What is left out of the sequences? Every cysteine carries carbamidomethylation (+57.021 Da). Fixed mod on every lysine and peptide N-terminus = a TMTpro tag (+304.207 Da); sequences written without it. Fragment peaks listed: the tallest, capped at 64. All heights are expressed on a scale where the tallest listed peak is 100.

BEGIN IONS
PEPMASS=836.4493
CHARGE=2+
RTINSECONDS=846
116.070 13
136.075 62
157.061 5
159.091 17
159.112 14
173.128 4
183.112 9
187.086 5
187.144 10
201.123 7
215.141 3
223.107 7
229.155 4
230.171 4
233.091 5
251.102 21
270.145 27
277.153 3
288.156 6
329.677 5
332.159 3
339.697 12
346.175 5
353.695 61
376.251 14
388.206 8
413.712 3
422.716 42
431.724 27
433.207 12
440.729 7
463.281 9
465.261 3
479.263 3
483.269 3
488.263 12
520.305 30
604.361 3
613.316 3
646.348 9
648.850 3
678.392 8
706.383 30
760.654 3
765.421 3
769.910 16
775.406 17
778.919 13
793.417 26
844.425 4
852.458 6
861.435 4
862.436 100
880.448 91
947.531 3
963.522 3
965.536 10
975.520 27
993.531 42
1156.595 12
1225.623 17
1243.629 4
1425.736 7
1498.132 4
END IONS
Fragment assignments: [(116.07, "y1+"), (136.08, "immonium Y"), (159.09, "immonium W"), (173.13, "int SI-CO"), (183.11, "int SI-H2O"), (187.14, "int TI-CO"), (201.12, "int SI"), (215.14, "int TI"), (223.11, "int YS-CO"), (229.16, "y2+"), (233.09, "int YS-H2O"), (251.10, "int YS"), (270.15, "int SSI-H2O"), (277.15, "int IY"), (288.16, "int SSI"), (376.25, "b1+"), (463.28, "b2+"), (520.31, "b3+"), (678.39, "a4+"), (706.38, "b4+"), (765.42, "a5+"), (775.41, "b5-H2O+"), (793.42, "b5+"), (852.46, "a6+"), (862.44, "b6-H2O+"), (880.45, "b6+"), (965.54, "a7+"), (975.52, "b7-H2O+"), (993.53, "b7+"), (1156.60, "b8+"), (1225.62, "b9-H2O+"), (1243.63, "b9+"), (1425.74, "b11-H2O+")]
Suggested sequence: ASGWSSIYSVTIP (99%)
Calculated monoisotopic mass: 1670.8840 Da; Precursor mass error: +0.0 ppm

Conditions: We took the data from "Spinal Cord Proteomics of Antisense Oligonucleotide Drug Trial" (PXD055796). In terms of species, the sample is from Homo sapiens. Conditions of this sample: run type: fraction series; material: spinal cord tissue; extract: high-pH reversed-phase peptide fraction; fraction: 06. Proteins were proteolysed with trypsin. How were the spectra acquired? On Orbitrap Astral, using HCD.